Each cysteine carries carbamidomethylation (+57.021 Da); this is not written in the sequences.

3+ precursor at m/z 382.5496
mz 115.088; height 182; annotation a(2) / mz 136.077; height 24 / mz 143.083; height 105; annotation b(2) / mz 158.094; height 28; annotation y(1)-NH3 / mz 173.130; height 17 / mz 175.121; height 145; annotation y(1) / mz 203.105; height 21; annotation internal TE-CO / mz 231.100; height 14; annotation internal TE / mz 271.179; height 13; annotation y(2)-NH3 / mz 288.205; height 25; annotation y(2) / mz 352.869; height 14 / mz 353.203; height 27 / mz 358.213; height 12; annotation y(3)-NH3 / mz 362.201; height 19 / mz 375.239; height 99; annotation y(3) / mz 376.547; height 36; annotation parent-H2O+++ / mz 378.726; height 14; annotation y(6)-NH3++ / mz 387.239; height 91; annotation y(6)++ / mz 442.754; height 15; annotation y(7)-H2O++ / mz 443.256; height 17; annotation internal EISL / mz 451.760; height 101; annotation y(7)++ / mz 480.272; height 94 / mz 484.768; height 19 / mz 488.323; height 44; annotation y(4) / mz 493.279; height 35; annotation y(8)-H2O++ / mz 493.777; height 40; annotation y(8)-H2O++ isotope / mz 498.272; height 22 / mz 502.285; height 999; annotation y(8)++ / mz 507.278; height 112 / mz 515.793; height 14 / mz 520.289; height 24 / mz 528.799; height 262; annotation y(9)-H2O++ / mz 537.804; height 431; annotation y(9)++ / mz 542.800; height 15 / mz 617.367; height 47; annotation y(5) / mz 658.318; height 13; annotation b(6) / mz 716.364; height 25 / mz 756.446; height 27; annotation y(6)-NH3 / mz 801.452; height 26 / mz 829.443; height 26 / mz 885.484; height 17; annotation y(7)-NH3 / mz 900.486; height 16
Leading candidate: AATEREISLR
Match probability: 0.99
Mods: none
Molecular formula: C47H84N16O17
Calculated monoisotopic mass: 1144.6200 Da
Explained intensity: 85%
Bonds covered: 9 of 9
Protein match: Butyrophilin subfamily 3 member A2 (BTN3A2, P78410)
Location: 296-305
Neutral mass: 1144.627 Da
Residues the ladder does not order: none

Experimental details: Sample: Homo sapiens. How were the ions fragmented? By HCD.